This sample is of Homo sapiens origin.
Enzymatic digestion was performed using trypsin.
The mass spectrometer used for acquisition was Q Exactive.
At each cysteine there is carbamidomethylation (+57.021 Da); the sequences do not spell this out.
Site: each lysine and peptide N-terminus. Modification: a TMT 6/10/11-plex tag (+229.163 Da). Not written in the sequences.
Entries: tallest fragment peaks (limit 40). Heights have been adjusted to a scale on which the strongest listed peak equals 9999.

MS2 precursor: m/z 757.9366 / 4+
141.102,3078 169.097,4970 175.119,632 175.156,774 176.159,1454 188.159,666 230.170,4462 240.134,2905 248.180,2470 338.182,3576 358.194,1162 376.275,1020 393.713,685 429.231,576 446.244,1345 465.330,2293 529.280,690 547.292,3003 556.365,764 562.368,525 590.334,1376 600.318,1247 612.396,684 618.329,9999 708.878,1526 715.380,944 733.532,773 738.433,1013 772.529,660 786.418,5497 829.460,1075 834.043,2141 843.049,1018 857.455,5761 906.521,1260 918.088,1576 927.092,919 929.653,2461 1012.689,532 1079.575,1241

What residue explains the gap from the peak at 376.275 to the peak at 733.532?
The residue mass of lysine (K) with a TMT 6/10/11-plex tag is 357.258, which matches the gap of 357.257.

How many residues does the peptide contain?
Length: 21 residues.

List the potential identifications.
1. SETAPAAPAAPAPAEKT(+79.97)PVKK, probability 99%

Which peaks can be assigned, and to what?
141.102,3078 [int AP-CO] 169.097,4970 [int AP] 175.119,632 [unknown] 175.156,774 [unknown] 176.159,1454 [unknown] 188.159,666 [unknown] 230.170,4462 [cleaved tag] 240.134,2905 [int APA] 248.180,2470 [unknown] 338.182,3576 [unknown] 358.194,1162 [unknown] 376.275,1020 [y1] 393.713,685 [unknown] 429.231,576 [unknown] 446.244,1345 [b2] 465.330,2293 [y4^2] 529.280,690 [b3-H2O] 547.292,3003 [b3] 556.365,764 [unknown] 562.368,525 [unknown] 590.334,1376 [a4] 600.318,1247 [b4-H2O] 612.396,684 [unknown] 618.329,9999 [b4] 708.878,1526 [unknown] 715.380,944 [b5] 733.532,773 [y2] 738.433,1013 [unknown] 772.529,660 [unknown] 786.418,5497 [b6] 829.460,1075 [a7] 834.043,2141 [y9-H3PO4^2] 843.049,1018 [unknown] 857.455,5761 [b7] 906.521,1260 [unknown] 918.088,1576 [y11-H3PO4^2] 927.092,919 [unknown] 929.653,2461 [y4] 1012.689,532 [y5-H3PO4] 1079.575,1241 [unknown]

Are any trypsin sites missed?
2 skipped, after K16 and K20.

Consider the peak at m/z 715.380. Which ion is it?
The peak at m/z 715.380 belongs to b5, i.e. the first 5 residues (SETAP), charge 1+.

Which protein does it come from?
Histone H1.4 (H1-4, P10412), residues 2 to 22.